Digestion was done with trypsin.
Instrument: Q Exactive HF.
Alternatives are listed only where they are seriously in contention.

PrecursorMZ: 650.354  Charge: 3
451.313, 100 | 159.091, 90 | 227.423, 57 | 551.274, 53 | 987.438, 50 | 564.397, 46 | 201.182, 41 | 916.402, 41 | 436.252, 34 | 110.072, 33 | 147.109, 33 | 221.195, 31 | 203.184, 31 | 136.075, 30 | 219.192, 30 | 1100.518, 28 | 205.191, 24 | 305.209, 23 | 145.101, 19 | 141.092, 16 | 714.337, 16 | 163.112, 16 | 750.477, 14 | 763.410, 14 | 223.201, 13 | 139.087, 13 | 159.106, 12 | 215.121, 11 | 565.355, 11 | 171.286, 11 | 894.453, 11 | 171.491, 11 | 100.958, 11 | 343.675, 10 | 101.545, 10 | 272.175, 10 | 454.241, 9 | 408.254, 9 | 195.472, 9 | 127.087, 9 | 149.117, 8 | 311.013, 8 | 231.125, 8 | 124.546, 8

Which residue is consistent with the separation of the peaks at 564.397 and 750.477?
The match is tryptophan (W): gap 186.080, residue mass 186.079.

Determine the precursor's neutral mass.
By the relation M = (m/z − 1.00728) × 3, M is 1948.040 Da.

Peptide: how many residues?
Number of residues: 11.

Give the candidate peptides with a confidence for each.
[+304.2054]-MN[+0.9840]YSDAIVWLK[+304.2054]
Match confidence: 99%

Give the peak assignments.
y1 451.313, y2 564.397, y3 750.477, b1 436.252, b2 551.274, b3 714.337, b5 916.402, b6 987.438, b7 1100.518, a1 408.254, imm(Y) 136.075, imm(W) 159.091, cleaved tag 305.209